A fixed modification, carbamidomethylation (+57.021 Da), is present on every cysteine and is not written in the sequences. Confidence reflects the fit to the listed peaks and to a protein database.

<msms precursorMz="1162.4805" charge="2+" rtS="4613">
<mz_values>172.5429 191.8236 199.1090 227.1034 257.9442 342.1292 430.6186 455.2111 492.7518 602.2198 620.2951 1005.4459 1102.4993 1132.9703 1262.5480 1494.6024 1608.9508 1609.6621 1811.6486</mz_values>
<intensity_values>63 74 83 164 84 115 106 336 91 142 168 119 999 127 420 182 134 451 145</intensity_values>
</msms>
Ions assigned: 620.2951 y(6); 1005.4459 y(10); 1102.4993 y(11) +P; 1262.5480 y(12) +C; 1494.6024 y(14) +TM; 1609.6621 y(15) +D; 602.2198 b(5); 199.1090 internal-PE-CO; 227.1034 internal-PE
Best candidate: EMDPEIDTMCPGQEAGSAEEK
Probability: 90%
Alternative assignments: n/a
Mods: only the fixed ones
Elemental formula: C92H146N24O40S3
Mass error: +7.5 ppm
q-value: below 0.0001
From protein: Inositol 1,4,5-trisphosphate-gated calcium channel ITPR2 (Itpr2, Q9Z329)
Protein positions: 1884-1904
Species: Mus musculus

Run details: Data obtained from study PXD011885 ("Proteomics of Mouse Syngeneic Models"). This sample is of Mus musculus origin. Sample details: strain: EL4; tumor type: T cell lymphoma; extract: membrane-enriched fraction. The protein sample was treated with trypsin for digestion. The instrument was Q Exactive, and the fragmentation method was HCD.